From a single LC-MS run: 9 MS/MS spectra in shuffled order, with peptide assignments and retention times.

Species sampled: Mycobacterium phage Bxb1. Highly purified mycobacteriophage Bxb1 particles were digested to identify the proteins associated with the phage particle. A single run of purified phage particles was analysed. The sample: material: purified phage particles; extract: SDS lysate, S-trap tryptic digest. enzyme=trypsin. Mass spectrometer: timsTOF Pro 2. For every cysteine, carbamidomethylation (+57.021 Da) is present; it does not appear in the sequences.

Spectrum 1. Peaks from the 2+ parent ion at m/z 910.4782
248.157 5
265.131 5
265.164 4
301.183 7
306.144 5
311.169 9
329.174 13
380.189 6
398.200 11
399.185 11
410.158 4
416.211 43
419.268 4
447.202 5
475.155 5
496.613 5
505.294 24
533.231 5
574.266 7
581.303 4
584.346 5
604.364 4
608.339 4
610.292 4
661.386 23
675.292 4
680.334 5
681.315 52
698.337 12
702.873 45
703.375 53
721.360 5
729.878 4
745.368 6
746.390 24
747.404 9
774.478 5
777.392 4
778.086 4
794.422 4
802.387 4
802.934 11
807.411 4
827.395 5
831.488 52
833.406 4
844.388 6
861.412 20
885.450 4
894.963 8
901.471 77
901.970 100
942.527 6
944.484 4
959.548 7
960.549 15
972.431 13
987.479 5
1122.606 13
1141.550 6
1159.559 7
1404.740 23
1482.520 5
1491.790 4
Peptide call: QSISPNAYQGLGVSGLTK
Conf.: firm, 99%
Annotation:
| m/z | ion |
|---|---|
| 248.157 | y(2) |
| 301.183 | a(3) |
| 311.169 | b(3)-18 |
| 329.174 | b(3) |
| 398.200 | b(4)-18 |
| 399.185 | b(4)-17 |
| 416.211 | b(4) |
| 505.294 | y(5) |
| 604.364 | y(6) |
| 661.386 | y(7) |
| 680.334 | b(7)-18 |
| 681.315 | b(7)-17 |
| 698.337 | b(7) |
| 702.873 | y(14)^2 |
| 703.375 | y(14)^2 isotope |
| 746.390 | y(15)^2 |
| 774.478 | y(8) |
| 794.422 | y(16)-17^2 |
| 802.934 | y(16)^2 |
| 831.488 | y(9) |
| 833.406 | a(8) |
| 844.388 | b(8)-17 |
| 861.412 | b(8) |
| 901.471 | p-18^2 |
| 901.970 | p-17^2 |
| 942.527 | y(10)-17 |
| 959.548 | y(10) |
| 972.431 | b(9)-17 |
| 1122.606 | y(11) |
| 1141.550 | b(11)-18 |
| 1159.559 | b(11) |
| 1404.740 | y(14) |
| 1491.790 | y(15) |
Recorded at 35.0 min

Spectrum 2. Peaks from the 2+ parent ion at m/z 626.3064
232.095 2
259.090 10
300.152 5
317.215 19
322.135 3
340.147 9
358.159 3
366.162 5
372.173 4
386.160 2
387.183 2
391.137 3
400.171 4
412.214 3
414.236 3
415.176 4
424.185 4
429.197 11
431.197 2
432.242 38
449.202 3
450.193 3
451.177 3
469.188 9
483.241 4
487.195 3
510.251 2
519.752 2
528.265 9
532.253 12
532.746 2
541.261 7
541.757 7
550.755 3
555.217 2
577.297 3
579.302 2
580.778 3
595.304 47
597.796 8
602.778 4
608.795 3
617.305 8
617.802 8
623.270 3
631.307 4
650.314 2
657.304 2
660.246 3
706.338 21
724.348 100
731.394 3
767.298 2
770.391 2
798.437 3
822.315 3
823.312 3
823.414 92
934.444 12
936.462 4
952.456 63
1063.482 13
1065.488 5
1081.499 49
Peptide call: GIEEVEYN(deam)GLK
Conf.: firm, 99%
Annotation:
| m/z | ion |
|---|---|
| 259.090 | internal EE |
| 300.152 | b(3) |
| 317.215 | y(3) |
| 340.147 | internal EEV-18 |
| 358.159 | internal EEV |
| 372.173 | internal IEE |
| 412.214 | y(7)^2 |
| 429.197 | b(4) |
| 432.242 | y(4) |
| 449.202 | internal YN(deam)GL |
| 510.251 | b(5)-18 |
| 528.265 | b(5) |
| 532.253 | y(9)-18^2 |
| 532.746 | y(9)-17^2 |
| 541.261 | y(9)^2 |
| 595.304 | y(5) |
| 597.796 | y(10)^2 |
| 617.305 | p-18^2 |
| 617.802 | p-17^2 |
| 657.304 | b(6) |
| 706.338 | y(6)-18 |
| 724.348 | y(6) |
| 823.414 | y(7) |
| 934.444 | y(8)-18 |
| 952.456 | y(8) |
| 1063.482 | y(9)-18 |
| 1081.499 | y(9) |
Recorded at 26.9 min

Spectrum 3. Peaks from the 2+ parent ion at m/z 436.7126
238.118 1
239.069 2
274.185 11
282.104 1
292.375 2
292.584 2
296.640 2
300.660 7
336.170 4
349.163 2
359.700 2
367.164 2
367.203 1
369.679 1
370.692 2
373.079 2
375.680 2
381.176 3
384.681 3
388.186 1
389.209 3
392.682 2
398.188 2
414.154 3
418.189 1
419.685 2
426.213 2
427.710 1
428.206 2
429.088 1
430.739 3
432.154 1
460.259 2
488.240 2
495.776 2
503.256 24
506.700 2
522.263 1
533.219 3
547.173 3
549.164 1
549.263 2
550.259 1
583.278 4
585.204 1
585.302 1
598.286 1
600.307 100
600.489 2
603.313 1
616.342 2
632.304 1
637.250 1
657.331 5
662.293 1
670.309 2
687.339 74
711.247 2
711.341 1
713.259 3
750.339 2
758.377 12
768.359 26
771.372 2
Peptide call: NASPNDVR
Conf.: firm, 99%
Annotation:
| m/z | ion |
|---|---|
| 274.185 | y(2) |
| 300.660 | y(5)^2 |
| 370.692 | y(7)-18^2 |
| 389.209 | y(3) |
| 427.710 | p-18^2 |
| 428.206 | p-17^2 |
| 503.256 | y(4) |
| 583.278 | y(5)-17 |
| 600.307 | y(5) |
| 670.309 | y(6)-17 |
| 687.339 | y(6) |
| 758.377 | y(7) |
Recorded at 7.3 min

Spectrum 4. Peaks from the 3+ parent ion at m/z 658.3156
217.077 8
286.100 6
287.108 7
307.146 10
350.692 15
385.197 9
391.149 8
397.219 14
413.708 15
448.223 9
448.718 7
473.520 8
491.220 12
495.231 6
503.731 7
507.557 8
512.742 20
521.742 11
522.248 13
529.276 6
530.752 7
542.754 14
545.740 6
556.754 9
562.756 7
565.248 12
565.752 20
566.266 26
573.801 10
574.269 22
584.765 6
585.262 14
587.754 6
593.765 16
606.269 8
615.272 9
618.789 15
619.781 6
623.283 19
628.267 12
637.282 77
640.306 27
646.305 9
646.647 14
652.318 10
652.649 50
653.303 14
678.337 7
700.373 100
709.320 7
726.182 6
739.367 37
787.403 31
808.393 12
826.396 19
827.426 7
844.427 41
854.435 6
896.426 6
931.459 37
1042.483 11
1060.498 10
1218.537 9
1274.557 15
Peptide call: PREEQVSSESGSPIWER
Conf.: firm, 99%
Annotation:
| m/z | ion |
|---|---|
| 350.692 | y(5)^2 |
| 385.197 | y(6)-18^2 |
| 397.219 | internal PIW |
| 413.708 | b(7)^2 |
| 512.742 | b(9)-18^2 |
| 521.742 | b(9)^2 |
| 522.248 | y(9)-17^2 |
| 530.752 | y(9)^2 |
| 565.248 | b(10)^2 |
| 565.752 | y(10)-17^2 |
| 574.269 | y(10)^2 |
| 584.765 | b(11)-18^2 |
| 585.262 | b(11)-17^2 |
| 593.765 | b(11)^2 |
| 623.283 | b(5)-17 |
| 628.267 | b(12)-18^2 |
| 637.282 | b(12)^2 |
| 640.306 | b(5) |
| 652.318 | p-18^3 |
| 700.373 | y(5) |
| 739.367 | b(6) |
| 787.403 | y(6) |
| 808.393 | b(7)-18 |
| 826.396 | b(7) |
| 844.427 | y(7) |
| 931.459 | y(8) |
| 1042.483 | b(9) |
| 1060.498 | y(9) |
Recorded at 24.7 min

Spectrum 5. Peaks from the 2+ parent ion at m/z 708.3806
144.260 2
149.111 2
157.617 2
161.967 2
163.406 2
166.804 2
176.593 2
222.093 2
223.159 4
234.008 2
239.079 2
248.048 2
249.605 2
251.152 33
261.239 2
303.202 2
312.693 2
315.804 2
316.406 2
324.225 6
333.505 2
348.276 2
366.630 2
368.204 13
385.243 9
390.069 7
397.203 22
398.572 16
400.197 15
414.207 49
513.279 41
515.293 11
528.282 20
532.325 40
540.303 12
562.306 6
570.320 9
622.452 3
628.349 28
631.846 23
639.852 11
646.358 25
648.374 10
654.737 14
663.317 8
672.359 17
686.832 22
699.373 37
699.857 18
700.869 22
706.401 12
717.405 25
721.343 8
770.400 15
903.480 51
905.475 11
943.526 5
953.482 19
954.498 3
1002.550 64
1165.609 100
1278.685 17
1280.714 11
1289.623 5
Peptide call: HIYVWANPFLR
Conf.: firm, 99%
Annotation:
| m/z | ion |
|---|---|
| 223.159 | a(2) |
| 251.152 | b(2) |
| 414.207 | b(3) |
| 513.279 | b(4) |
| 515.293 | y(4)-17 |
| 532.325 | y(4) |
| 639.852 | y(10)^2 |
| 646.358 | y(5) |
| 699.373 | b(5) |
| 699.857 | p-17^2 |
| 717.405 | y(6) |
| 770.400 | b(6) |
| 903.480 | y(7) |
| 1002.550 | y(8) |
| 1165.609 | y(9) |
| 1278.685 | y(10) |
Recorded at 44.6 min

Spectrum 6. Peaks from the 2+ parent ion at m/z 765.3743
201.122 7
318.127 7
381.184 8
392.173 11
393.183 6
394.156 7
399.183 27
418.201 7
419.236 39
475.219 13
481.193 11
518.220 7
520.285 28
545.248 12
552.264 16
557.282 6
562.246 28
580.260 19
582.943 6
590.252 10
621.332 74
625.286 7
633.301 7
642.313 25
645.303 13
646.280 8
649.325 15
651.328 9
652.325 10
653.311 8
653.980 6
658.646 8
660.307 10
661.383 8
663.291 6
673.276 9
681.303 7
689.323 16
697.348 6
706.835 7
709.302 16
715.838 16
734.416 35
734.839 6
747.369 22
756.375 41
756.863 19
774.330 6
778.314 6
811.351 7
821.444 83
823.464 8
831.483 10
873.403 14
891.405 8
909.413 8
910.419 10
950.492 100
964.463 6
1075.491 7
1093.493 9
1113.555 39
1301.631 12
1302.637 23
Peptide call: VESTYESLTTPFR
Conf.: firm, 99%
Annotation:
| m/z | ion |
|---|---|
| 201.122 | a(2) |
| 318.127 | internal EST |
| 394.156 | internal TYE |
| 399.183 | b(4)-18 |
| 419.236 | y(3) |
| 481.193 | internal ESTY |
| 520.285 | y(4) |
| 552.264 | a(5) |
| 557.282 | y(9)^2 |
| 562.246 | b(5)-18 |
| 580.260 | b(5) |
| 621.332 | y(5) |
| 642.313 | y(11)-18^2 |
| 651.328 | y(11)^2 |
| 681.303 | a(6) |
| 706.835 | y(12)-18^2 |
| 709.302 | b(6) |
| 715.838 | y(12)^2 |
| 734.416 | y(6) |
| 756.375 | p-18^2 |
| 756.863 | p-17^2 |
| 778.314 | b(7)-18 |
| 821.444 | y(7) |
| 891.405 | b(8)-18 |
| 909.413 | b(8) |
| 950.492 | y(8) |
| 1093.493 | b(10)-18 |
| 1113.555 | y(9) |
| 1301.631 | y(11) |
Recorded at 35.5 min

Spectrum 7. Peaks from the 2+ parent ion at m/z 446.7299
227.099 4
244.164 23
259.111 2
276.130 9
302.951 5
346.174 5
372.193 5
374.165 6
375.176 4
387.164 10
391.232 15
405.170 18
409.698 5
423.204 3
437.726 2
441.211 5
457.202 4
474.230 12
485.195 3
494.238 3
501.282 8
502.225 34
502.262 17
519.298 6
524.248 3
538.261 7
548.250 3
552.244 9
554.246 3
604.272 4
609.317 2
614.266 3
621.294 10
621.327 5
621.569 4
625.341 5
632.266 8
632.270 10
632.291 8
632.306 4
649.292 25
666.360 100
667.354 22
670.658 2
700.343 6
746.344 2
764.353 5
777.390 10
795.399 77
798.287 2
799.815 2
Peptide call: PEFQFPK
Conf.: firm, 99%
Annotation:
| m/z | ion |
|---|---|
| 227.099 | b(2) |
| 244.164 | y(2) |
| 276.130 | internal FQ |
| 346.174 | a(3) |
| 374.165 | b(3) |
| 387.164 | internal EFQ-18 |
| 391.232 | y(3) |
| 405.170 | internal EFQ |
| 437.726 | p-18^2 |
| 474.230 | a(4) |
| 485.195 | b(4)-17 |
| 502.225 | b(4) |
| 502.262 | y(4)-17 |
| 552.244 | internal EFQF |
| 621.294 | a(5) |
| 632.270 | b(5)-17 |
| 649.292 | b(5) |
| 666.360 | y(5) |
| 746.344 | b(6) |
| 777.390 | y(6)-18 |
| 795.399 | y(6) |
Recorded at 31.0 min

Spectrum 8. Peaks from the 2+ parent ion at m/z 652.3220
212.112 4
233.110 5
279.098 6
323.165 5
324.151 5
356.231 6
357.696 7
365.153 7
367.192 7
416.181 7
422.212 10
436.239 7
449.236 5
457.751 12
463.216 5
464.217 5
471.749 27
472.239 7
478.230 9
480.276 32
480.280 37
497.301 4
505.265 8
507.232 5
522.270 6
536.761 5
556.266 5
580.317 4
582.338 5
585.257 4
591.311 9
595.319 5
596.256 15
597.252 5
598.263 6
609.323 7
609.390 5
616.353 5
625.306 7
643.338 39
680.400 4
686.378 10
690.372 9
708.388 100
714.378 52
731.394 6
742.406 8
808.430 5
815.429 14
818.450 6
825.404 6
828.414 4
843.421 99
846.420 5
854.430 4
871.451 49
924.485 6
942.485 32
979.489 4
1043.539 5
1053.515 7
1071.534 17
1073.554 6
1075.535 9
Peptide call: VEPPTALYAEVD
Conf.: firm, 99%
Annotation:
| m/z | ion |
|---|---|
| 233.110 | y(2) |
| 449.236 | internal TALY |
| 463.216 | internal YAEV |
| 480.280 | internal PPTAL |
| 595.319 | b(6) |
| 596.256 | y(5) |
| 680.400 | a(7) |
| 690.372 | b(7)-18 |
| 708.388 | b(7) |
| 871.451 | b(8) |
| 924.485 | b(9)-18 |
| 942.485 | b(9) |
| 1043.539 | a(10) |
| 1053.515 | b(10)-18 |
| 1071.534 | b(10) |
| 1075.535 | y(10) |
Recorded at 37.6 min

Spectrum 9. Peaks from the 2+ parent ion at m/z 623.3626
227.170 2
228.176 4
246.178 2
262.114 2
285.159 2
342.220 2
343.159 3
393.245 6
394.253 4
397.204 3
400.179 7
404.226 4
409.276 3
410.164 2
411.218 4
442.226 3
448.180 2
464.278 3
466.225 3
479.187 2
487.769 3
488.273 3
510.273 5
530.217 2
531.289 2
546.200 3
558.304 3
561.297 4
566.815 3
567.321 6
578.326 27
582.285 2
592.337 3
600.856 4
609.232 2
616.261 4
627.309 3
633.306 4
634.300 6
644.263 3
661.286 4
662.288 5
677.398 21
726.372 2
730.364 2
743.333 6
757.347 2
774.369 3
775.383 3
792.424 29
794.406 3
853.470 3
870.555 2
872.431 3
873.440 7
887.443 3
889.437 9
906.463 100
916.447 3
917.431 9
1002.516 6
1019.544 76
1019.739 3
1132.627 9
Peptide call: LLINDVNAFVK
Conf.: firm, 99%
Annotation:
| m/z | ion |
|---|---|
| 227.170 | b(2) |
| 246.178 | y(2) |
| 343.159 | internal IND |
| 393.245 | y(3) |
| 400.179 | internal DVNA |
| 442.226 | internal INDV |
| 464.278 | y(4) |
| 510.273 | y(9)^2 |
| 558.304 | y(10)-17^2 |
| 561.297 | y(5)-17 |
| 566.815 | y(10)^2 |
| 578.326 | y(5) |
| 677.398 | y(6) |
| 775.383 | y(7)-17 |
| 792.424 | y(7) |
| 853.470 | b(8) |
| 889.437 | y(8)-17 |
| 906.463 | y(8) |
| 1002.516 | y(9)-17 |
| 1019.544 | y(9) |
| 1132.627 | y(10) |
Recorded at 43.0 min